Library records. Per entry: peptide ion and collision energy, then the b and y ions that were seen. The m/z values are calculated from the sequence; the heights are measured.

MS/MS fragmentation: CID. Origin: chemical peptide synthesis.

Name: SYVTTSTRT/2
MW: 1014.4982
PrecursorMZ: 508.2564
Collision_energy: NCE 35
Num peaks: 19
232.627 1 y4²⁺
251.103 59 b2
276.167 5 y2
283.151 1 y5²⁺
333.674 1 y6²⁺
350.171 43 b3
377.214 15 y3
383.209 8 y7²⁺
451.219 18 b4
464.246 36 y4
464.740 36 y8²⁺
552.266 9 b5
565.294 34 y5
639.298 5 b6
666.342 100 y6
740.346 2 b7
765.410 72 y7
896.447 27 b8
928.473 1 y8

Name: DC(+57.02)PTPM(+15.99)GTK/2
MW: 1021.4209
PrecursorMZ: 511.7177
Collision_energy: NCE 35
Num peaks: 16
147.113 1 y1
248.160 5 y2
275.139 1 y5²⁺
276.065 43 b2
305.182 1 y3
373.118 1 b3
374.189 6 y7²⁺
452.217 1 y4
454.204 3 y8²⁺
474.165 6 b4
549.270 6 y5
650.318 3 y6
718.253 2 b6
747.371 100 y7
775.275 1 b7
876.323 2 b8

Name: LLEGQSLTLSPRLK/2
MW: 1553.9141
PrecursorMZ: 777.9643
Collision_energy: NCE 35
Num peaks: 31
227.175 2 b2
260.197 1 y2
356.218 5 b3
413.239 2 b4
416.298 2 y3
464.303 1 y8²⁺
507.819 3 y9²⁺
513.351 48 y4
541.298 4 b5
600.359 100 y11²⁺
600.383 100 y5
628.330 6 b6
648.370 4 b12²⁺
664.880 39 y12²⁺
704.912 6 b13²⁺
713.467 43 y6
721.422 14 y13²⁺
741.414 8 b7
814.515 47 y7
842.462 12 b8
927.599 18 y8
955.546 8 b9
1014.631 32 y9
1042.578 6 b10
1139.631 1 b11
1142.689 9 y10
1199.711 13 y11
1295.732 4 b12
1328.753 10 y12
1408.816 5 b13
1441.837 1 y13

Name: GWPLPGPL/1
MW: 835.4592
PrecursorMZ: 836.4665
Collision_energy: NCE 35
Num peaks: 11
244.108 1 b2
286.176 3 y3
341.161 2 b3
383.229 100 y4
454.245 2 b4
496.313 1 y5
551.298 2 b5
593.366 56 y6
608.319 7 b6
705.372 1 b7
779.445 1 y7

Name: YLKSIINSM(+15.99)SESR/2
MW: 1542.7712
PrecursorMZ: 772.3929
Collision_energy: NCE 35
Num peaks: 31
262.151 10 y2
277.155 3 b2
391.194 2 y3
405.250 8 b3
413.672 1 y7²⁺
416.750 1 b7²⁺
460.266 1 b8²⁺
470.214 2 y8²⁺
478.226 9 y4
492.282 17 b4
570.272 3 y10²⁺
577.300 4 b10²⁺
605.366 24 b5
625.261 15 y5
634.319 100 y11²⁺
685.337 1 b12²⁺
690.861 9 y12²⁺
712.293 21 y6
718.450 30 b6
826.336 56 y7
832.493 7 b7
919.525 3 b8
939.420 85 y8
1052.504 34 y9
1066.560 3 b9
1139.536 88 y10
1153.592 1 b10
1267.631 10 y11
1282.635 10 b11
1369.667 1 b12
1380.715 1 y12

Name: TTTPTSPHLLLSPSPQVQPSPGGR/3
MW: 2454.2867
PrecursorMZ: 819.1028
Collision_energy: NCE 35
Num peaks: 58
289.162 1 y3
304.150 5 b3
349.683 2 y7²⁺
386.215 7 y4
399.217 1 y8²⁺
401.203 2 b4
412.201 1 b8²⁺
463.246 2 y9²⁺
473.247 4 y5
502.251 1 b5
511.773 84 y10²⁺
525.285 2 b10²⁺
555.289 4 y11²⁺
570.299 100 y6
581.827 1 b11²⁺
589.283 6 b6
603.815 81 y12²⁺
625.343 5 b12²⁺
647.331 43 y13²⁺
673.869 8 b13²⁺
686.336 5 b7
698.358 41 y7
703.873 11 y14²⁺
717.385 7 b14²⁺
760.415 10 y15²⁺
765.912 9 b15²⁺
797.426 27 y8
823.394 22 b8
829.941 6 b16²⁺
879.475 47 b17²⁺
885.487 4 y17²⁺
925.485 21 y9
936.479 6 b9
943.505 94 b18²⁺
977.529 6 y19²⁺
992.031 5 b19²⁺
1022.538 26 y10
1028.053 5 y20²⁺
1035.547 15 b20²⁺
1049.563 8 b10
1076.579 76 y21²⁺
1109.570 6 y11
1112.584 2 b22²⁺
1127.103 35 y22²⁺
1141.095 3 b23²⁺
1162.647 25 b11
1177.627 1 y23²⁺
1206.623 14 y12
1249.679 31 b12
1293.655 6 y13
1346.731 1 b13
1406.739 2 y14
1433.763 27 b14
1519.823 1 y15
1530.816 1 b15
1658.875 1 b16
1757.943 1 b17
1886.002 1 b18

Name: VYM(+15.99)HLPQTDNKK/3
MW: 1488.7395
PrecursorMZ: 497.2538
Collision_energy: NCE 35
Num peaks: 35
138.108 1 y2²⁺
147.113 3 y1
195.129 4 y3²⁺
252.642 5 y4²⁺
263.139 11 b2
274.120 1 b4²⁺
275.208 4 y2
303.166 8 y5²⁺
330.662 7 b5²⁺
367.196 8 y6²⁺
379.189 5 b6²⁺
389.251 24 y3
410.174 22 b3
415.722 63 y7²⁺
443.218 23 b7²⁺
472.264 12 y8²⁺
504.278 8 y4
540.793 25 y9²⁺
547.233 7 b4
551.255 6 b9²⁺
605.325 64 y5
608.277 20 b10²⁺
614.311 75 y10²⁺
660.317 23 b5
672.324 17 b11²⁺
695.843 100 y11²⁺
733.384 11 y6
757.370 3 b6
830.437 18 y7
885.429 3 b7
943.521 1 y8
986.476 1 b8
1080.580 1 y9
1101.503 1 b9
1215.546 1 b10

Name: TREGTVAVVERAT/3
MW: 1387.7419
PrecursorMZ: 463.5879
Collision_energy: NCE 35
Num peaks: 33
174.106 1 y3²⁺
191.103 2 y2
194.103 1 b3²⁺
238.627 1 y4²⁺
258.156 3 b2
273.138 1 b5²⁺
288.161 28 y5²⁺
347.204 13 y3
373.214 10 y7²⁺
387.199 2 b3
407.725 100 b8²⁺
422.748 2 y8²⁺
444.220 5 b4
457.259 1 b9²⁺
473.272 1 y9²⁺
476.246 58 y4
521.780 12 b10²⁺
545.268 3 b5
566.304 1 y11²⁺
575.315 79 y5
599.831 24 b11²⁺
635.349 44 b12²⁺
644.336 17 b6
644.354 17 y12²⁺
674.383 20 y6
715.373 38 b7
745.420 3 y7
814.442 28 b8
844.489 1 y8
913.510 1 b9
945.536 1 y9
1002.558 1 y10
1042.553 1 b10

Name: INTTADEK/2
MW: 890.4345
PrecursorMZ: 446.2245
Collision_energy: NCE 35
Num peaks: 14
147.113 60 y1
228.134 3 b2
276.155 100 y2
282.137 1 y5²⁺
389.682 11 y7²⁺
391.182 1 y3
430.230 6 b4
462.219 2 y4
501.267 26 b5
563.267 5 y5
616.294 49 b6
664.315 3 y6
745.336 72 b7
778.358 19 y7

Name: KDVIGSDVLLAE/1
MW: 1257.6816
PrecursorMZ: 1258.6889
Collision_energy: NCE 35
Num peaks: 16
445.266 1 y4
456.282 2 b4
513.303 1 b5
544.334 1 y5
600.335 4 b6
659.361 1 y6
715.362 16 b7
746.393 1 y7
803.415 1 y8
814.430 17 b8
916.499 2 y9
927.515 42 b9
1015.567 1 y10
1040.599 94 b10
1111.636 100 b11
1130.594 1 y11

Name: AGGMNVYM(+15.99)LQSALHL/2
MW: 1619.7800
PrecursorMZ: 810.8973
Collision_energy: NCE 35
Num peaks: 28
269.161 7 y2
317.128 1 b4
382.245 6 y3
391.232 1 y7²⁺
431.171 3 b5
453.282 9 y4
530.239 19 b6
540.314 33 y5
546.281 2 y9²⁺
668.373 15 y6
693.302 8 b7
718.357 4 y12²⁺
745.350 27 b14²⁺
746.868 5 y13²⁺
775.379 5 y14²⁺
781.457 23 y7
840.338 7 b8
928.492 28 y8
953.422 10 b9
1081.480 20 b10
1091.555 100 y9
1168.513 5 b11
1190.624 15 y10
1239.550 4 b12
1304.667 13 y11
1352.634 7 b13
1435.707 1 y12
1492.729 1 y13

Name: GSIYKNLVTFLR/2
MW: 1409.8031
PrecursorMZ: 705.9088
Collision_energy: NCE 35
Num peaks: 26
258.145 4 b3
288.203 2 y2
332.177 1 b6²⁺
374.739 1 y6²⁺
421.208 6 b4
435.271 7 y3
438.253 1 b8²⁺
495.808 12 y8²⁺
536.319 31 y4
549.303 2 b5
562.311 1 b10²⁺
577.340 33 y9²⁺
633.882 9 y10²⁺
635.388 27 y5
663.346 7 b6
677.398 5 y11²⁺
748.472 26 y6
776.430 7 b7
862.515 100 y7
875.499 9 b8
976.546 4 b9
990.609 38 y8
1123.615 2 b10
1153.673 18 y9
1236.699 5 b11
1266.757 1 y10

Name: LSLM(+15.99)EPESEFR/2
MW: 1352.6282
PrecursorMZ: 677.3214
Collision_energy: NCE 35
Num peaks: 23
201.123 1 b2
314.207 1 b3
322.187 10 y2
334.156 1 y5²⁺
382.682 1 y6²⁺
447.204 1 y7²⁺
451.230 4 y3
461.243 11 b4
520.721 13 y8²⁺
538.262 9 y4
577.263 59 y9²⁺
590.285 19 b5
620.779 13 y10²⁺
687.338 1 b6
764.357 100 y6
816.381 4 b7
893.400 51 y7
903.413 2 b8
1032.455 6 b9
1040.435 25 y8
1153.519 4 y9
1179.524 3 b10
1240.551 2 y10